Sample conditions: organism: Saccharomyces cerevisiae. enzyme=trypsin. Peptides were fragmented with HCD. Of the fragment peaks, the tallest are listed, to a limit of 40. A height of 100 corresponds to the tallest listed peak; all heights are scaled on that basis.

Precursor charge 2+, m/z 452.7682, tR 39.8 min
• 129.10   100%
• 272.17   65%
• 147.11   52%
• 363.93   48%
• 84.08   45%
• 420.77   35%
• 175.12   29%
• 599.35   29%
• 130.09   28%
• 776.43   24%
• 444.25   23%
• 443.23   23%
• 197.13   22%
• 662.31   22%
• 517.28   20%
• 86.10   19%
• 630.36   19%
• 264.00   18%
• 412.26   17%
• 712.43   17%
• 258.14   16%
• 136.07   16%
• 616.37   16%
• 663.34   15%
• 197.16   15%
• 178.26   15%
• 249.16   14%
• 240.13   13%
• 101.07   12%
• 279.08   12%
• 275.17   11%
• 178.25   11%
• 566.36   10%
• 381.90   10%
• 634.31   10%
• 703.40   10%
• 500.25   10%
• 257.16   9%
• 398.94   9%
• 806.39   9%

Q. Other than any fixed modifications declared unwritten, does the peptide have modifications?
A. Yes, the following: oxidation on M3.

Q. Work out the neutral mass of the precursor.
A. By the relation M = (m/z − 1.00728) × 2, M is 903.522 Da.

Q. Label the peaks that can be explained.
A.
y1 +K 147.11
y2 +Q 275.17
y5 +M[+15.9949]QL 663.34
y6 +L 776.43
b4 517.28
b5 +L 630.36
y1-H2O 129.10
y1-NH3 130.09
y2-H2O 257.16
y2-NH3 258.14
y5-CH4SO 599.35
y6-CH4SO 712.43
b4-NH3 500.25
parent-CH4SO^2 420.77
parent-NH3^2 444.25
Imm-K-NH3 84.08
Imm-L/I 86.10
Imm-Q 101.07

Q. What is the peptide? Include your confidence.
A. KLM[+15.9949]QLQK
Estimated confidence: very strong